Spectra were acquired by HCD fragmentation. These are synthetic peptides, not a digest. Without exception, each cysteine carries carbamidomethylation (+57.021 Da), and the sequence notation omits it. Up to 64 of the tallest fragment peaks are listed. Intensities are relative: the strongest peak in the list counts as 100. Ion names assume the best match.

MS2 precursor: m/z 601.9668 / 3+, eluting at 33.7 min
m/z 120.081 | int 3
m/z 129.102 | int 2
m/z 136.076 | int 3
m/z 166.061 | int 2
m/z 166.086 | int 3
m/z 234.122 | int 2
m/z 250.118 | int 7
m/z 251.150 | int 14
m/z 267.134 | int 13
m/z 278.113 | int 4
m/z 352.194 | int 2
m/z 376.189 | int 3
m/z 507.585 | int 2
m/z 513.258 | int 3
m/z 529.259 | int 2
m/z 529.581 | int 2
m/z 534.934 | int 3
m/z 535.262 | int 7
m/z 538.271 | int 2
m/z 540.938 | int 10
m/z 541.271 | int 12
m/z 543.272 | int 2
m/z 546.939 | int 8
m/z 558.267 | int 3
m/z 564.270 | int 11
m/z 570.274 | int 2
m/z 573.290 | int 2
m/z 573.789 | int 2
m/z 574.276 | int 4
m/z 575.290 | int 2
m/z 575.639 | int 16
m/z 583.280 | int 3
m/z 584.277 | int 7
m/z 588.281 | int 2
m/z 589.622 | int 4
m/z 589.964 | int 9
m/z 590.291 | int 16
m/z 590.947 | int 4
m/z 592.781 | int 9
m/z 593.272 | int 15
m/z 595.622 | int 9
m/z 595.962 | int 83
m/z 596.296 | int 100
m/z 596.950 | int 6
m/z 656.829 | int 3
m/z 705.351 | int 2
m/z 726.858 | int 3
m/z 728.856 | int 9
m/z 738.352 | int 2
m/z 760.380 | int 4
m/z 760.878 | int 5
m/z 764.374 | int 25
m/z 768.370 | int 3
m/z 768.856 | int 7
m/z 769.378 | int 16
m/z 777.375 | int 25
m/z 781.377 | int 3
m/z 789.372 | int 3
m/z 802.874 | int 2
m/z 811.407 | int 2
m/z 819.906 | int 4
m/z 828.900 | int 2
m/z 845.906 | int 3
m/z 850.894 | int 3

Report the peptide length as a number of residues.
15 residues.

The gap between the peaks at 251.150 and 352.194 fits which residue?
The interval measures 101.044 and matches threonine (T), residue mass 101.048.

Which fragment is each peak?
y1 +F at 166.086, y2 +T at 267.134, y12++ at 726.858, y13++ +T at 777.375, y14++ +H at 845.906, y14+++ at 564.270, b2 +IH at 251.150, b3 +T at 352.194, b12++ at 705.351, b13++ +Q at 769.378, b14++ +T at 819.906, y13-H2O++ at 768.370, y13-NH3++ at 768.856, b13-H2O++ at 760.380, b13-NH3++ at 760.878, precursor-H2O+++ at 595.962, precursor-NH3+++ at 596.296, PNKSM internal at 558.267, imm(F) at 120.081

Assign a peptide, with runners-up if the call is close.
IHTGEKPNKSMWQTF
Match confidence: 99%